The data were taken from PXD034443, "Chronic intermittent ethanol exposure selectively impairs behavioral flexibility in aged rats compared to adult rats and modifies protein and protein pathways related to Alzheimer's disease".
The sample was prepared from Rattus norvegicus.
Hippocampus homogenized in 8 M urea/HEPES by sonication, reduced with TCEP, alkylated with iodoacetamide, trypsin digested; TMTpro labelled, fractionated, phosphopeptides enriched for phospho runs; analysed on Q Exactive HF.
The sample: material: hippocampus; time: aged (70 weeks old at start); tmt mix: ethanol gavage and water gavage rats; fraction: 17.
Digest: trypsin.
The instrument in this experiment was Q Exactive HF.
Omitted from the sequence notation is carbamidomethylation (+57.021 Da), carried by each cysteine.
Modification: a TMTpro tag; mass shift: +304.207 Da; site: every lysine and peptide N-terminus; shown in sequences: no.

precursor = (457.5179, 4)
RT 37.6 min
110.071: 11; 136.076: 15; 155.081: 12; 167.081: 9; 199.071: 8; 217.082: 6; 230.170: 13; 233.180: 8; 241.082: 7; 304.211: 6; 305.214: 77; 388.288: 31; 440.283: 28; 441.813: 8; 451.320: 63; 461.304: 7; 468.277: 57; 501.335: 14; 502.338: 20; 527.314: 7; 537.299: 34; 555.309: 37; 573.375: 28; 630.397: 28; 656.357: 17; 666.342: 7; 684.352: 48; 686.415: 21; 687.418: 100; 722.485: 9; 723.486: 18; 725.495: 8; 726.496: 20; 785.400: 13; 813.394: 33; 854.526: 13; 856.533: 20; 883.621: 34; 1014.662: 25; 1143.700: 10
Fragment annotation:
Imm-Y 136.08
internal-SE-H2O 199.07
internal-SE 217.08
whole tag 305.21
a1 440.28
y1 451.32
b1 468.28
a2 527.31
b2-H2O 537.30
b2 555.31
a3 656.36
b3-H2O 666.34
b3 684.35
a4 785.40
b4 813.39
y2 883.62
y3 1014.66
y4 1143.70
Leading candidate: YSEEMKK (high)
Chemical formula: C63[13C]21H138N12[15N]6O23S; Calculated monoisotopic mass: 1826.0430 Da; Cleavages seen: 6 of 6; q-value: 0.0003